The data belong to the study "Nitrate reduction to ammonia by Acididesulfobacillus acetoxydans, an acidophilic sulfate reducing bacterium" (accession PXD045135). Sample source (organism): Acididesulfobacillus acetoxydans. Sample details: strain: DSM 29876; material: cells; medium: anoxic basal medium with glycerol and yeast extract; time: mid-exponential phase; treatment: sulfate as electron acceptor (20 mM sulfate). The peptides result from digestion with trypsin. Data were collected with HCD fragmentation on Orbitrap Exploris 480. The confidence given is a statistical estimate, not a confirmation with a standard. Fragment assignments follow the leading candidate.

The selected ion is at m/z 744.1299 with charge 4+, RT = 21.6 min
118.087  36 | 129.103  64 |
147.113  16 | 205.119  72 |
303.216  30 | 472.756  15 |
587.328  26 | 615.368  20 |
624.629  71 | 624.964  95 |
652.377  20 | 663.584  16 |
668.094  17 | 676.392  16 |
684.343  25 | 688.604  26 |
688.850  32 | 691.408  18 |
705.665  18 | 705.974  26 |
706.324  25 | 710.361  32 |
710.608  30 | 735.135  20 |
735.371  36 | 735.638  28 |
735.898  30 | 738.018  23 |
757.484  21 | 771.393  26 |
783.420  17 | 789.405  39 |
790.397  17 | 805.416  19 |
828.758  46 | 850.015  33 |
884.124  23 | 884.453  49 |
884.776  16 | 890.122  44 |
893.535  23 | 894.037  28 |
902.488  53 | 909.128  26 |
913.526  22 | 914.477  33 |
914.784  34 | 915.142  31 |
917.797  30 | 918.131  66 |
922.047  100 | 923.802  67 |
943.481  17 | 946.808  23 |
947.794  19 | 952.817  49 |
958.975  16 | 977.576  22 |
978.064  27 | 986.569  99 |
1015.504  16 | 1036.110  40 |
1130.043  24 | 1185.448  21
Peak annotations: 118.087 (y1 +V), 205.119 (y2 +S), 958.975 (y18(2+)), 1015.504 (y19(2+) +L), 1130.043 (y22(2+) +GGD), 587.328 (b5), 472.756 (b9(2+)), 828.758 (b23(3+)), 890.122 (b25(3+) +PS), 923.802 (b26(3+) +T), 952.817 (b27(3+) +S)
Match: VRAPYKGGDLWLRPGSGSDRDEAPSTSV
Match confidence: 0.90
Modifications: none; Calculated monoisotopic mass: 2972.4740 Da; Matched intensity: 19%; Cleavages seen: 8 of 27; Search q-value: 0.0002; Protein match: Multimeric flavodoxin WrbA (DEACI_2590, A0A8S0W8M1); Position in protein: 264-291; Precursor neutral mass: 2972.490 Da; Order not shown by the fragments: V1-Y5, G7-D9, W11-A23, P24-S25